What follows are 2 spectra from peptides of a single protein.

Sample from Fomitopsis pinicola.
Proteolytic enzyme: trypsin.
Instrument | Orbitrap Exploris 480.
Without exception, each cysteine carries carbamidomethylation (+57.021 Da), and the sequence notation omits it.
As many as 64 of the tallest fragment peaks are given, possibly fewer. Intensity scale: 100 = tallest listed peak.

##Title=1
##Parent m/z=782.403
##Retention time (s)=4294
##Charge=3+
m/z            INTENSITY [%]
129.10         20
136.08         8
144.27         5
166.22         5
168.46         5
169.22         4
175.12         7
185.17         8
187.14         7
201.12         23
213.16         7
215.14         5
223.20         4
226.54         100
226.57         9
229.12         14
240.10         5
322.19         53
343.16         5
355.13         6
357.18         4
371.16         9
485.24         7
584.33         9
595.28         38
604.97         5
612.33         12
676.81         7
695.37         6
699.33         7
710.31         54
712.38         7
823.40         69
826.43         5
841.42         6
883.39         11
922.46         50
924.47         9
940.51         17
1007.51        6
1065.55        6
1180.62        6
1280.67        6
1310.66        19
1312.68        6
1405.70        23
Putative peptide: VEQQDVKLPSGEIVLDGTDFR
Reliability: 0.99
Could also be: -
Ions assigned: 175.12 [y1], 185.17 [IV-CO internal], 201.12 [a2], 213.16 [IV internal], 229.12 [b2], 322.19 [y2], 357.18 [b3], 485.24 [b4], 595.28 [y5], 699.33 [b6], 710.31 [y6], 712.38 [b13^2], 823.40 [y7], 922.46 [y8], 940.51 [b8], 1310.66 [b12], 1405.70 [y13]

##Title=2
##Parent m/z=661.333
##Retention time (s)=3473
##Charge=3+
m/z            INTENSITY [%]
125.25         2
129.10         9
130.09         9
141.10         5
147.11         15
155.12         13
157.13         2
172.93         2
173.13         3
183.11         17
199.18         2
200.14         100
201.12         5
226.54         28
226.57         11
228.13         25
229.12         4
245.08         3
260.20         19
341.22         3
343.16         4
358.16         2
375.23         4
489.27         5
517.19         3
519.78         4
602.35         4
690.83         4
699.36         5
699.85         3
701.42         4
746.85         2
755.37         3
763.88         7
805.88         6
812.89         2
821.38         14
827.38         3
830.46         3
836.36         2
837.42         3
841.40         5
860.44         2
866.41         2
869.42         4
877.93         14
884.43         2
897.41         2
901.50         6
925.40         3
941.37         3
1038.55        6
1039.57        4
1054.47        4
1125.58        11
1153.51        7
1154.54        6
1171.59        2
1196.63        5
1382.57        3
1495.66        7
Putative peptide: NILDESNASHAEVLNDIK
Reliability: 0.99
Could also be: -
Ions assigned: 129.10 [y1-H2O], 130.09 [y1-NH3], 147.11 [y1], 200.14 [a2], 201.12 [LD-CO internal], 228.13 [b2], 229.12 [LD internal], 245.08 [DE internal], 260.20 [y2], 341.22 [b3], 343.16 [LND internal], 375.23 [y3], 489.27 [y4], 519.78 [y9^2], 602.35 [y5], 690.83 [b13^2], 699.36 [y13^2], 701.42 [y6], 755.37 [y14-NH3^2], 763.88 [y14^2], 812.89 [y15-NH3^2], 821.38 [y15^2], 830.46 [y7], 869.42 [y16-NH3^2], 877.93 [y16^2], 901.50 [y8], 1038.55 [y9], 1125.58 [y10], 1196.63 [y11]

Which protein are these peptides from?
NAD-specific glutamate dehydrogenase (FOMPIDRAFT_1023833, S8E6H1, Fomitopsis schrenkii).

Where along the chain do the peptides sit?
NILDESNASHAEVLNDIK (367-384), VEQQDVKLPSGEIVLDGTDFR (767-787).

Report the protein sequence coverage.
They account for 39 of the protein's 1025 residues (4%).